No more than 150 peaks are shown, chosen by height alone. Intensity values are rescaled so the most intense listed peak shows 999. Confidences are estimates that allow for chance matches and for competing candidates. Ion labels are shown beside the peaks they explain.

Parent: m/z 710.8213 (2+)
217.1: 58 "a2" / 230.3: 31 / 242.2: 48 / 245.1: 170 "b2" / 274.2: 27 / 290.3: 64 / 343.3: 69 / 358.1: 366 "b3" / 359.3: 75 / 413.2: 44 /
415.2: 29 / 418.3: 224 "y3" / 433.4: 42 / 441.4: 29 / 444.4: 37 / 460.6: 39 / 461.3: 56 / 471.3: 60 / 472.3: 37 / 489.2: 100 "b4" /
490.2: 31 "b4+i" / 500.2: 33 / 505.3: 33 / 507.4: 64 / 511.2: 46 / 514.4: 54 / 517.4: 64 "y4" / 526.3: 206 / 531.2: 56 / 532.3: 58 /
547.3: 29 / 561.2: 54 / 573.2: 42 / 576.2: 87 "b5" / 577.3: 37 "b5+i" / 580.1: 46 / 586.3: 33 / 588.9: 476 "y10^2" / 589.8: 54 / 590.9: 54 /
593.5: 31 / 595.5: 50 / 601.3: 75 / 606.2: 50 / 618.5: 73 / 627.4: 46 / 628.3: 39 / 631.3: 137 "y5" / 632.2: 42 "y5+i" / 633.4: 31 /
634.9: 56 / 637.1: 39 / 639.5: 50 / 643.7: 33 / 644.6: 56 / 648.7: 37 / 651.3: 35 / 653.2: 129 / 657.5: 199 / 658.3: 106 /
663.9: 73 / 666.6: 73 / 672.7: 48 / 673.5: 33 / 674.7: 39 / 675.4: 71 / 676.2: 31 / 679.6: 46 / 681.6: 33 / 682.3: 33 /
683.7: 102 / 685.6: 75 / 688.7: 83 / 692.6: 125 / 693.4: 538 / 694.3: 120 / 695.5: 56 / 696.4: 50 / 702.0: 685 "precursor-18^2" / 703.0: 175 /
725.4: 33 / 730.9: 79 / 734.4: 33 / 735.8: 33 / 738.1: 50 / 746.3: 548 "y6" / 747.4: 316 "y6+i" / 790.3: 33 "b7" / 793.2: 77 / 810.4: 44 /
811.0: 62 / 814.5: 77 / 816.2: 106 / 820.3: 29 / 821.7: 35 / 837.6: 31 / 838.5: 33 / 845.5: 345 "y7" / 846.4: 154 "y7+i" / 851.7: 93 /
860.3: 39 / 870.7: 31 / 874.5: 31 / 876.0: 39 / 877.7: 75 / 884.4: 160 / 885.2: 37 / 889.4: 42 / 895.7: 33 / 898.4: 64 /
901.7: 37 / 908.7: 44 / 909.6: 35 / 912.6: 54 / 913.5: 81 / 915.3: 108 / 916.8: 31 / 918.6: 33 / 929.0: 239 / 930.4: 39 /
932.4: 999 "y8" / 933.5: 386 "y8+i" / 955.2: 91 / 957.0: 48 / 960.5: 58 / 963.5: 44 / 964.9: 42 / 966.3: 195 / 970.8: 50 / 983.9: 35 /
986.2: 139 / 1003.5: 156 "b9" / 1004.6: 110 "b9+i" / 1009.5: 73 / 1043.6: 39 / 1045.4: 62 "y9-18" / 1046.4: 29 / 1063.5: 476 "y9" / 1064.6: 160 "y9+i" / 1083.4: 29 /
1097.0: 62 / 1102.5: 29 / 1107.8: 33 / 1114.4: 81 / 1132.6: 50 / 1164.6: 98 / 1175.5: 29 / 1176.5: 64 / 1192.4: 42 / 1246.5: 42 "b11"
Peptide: DELMSVDNVQDR, firm
Modified residues: none; Chemical formula: C56H93N17O24S; Calculated monoisotopic mass: 1419.6300 Da; Matched intensity: 44%; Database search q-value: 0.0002; Residues the ladder does not order: D1-E2, Q10-D11

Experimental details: Species in the dataset: Bathymodiolus thermophilus and Bathymodiolus azoricus. Recorded for this sample: material: gill tissue. Enzyme: trypsin. The fragment scans are low resolution (about ±0.5 m/z).